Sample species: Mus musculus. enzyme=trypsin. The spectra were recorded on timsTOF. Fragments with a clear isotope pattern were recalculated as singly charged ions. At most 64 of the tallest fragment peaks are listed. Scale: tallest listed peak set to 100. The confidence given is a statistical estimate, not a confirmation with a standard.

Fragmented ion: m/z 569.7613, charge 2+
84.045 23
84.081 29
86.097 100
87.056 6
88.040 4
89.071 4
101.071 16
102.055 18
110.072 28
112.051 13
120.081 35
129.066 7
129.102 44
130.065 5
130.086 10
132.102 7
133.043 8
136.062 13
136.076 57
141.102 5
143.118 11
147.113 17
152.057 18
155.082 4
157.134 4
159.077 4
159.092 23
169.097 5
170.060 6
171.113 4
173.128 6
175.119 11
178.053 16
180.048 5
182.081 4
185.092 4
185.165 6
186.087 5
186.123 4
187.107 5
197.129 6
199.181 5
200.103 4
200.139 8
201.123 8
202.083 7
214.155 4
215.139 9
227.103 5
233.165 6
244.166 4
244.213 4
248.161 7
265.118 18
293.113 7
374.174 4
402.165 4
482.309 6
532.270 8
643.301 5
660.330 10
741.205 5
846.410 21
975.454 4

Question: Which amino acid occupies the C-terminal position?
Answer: Arginine, R.

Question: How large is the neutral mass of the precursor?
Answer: Multiplying (m/z − 1.00728) by 2 gives a neutral mass of 1137.508 Da.

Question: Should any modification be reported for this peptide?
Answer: No reportable modification.

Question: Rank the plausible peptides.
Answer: YEWQEVER
ID confidence: fairly high

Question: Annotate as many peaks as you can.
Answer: y1 +R 175.119; y4 +EVE 532.270; y5 +Q 660.330; y6 +W 846.410; y7 +E 975.454; b2 +YE 293.113; y5-NH3 643.301; a2 265.118; immonium E-H2O 84.045; immonium Q 101.071; immonium E 102.055; immonium Y 136.076; immonium W 159.092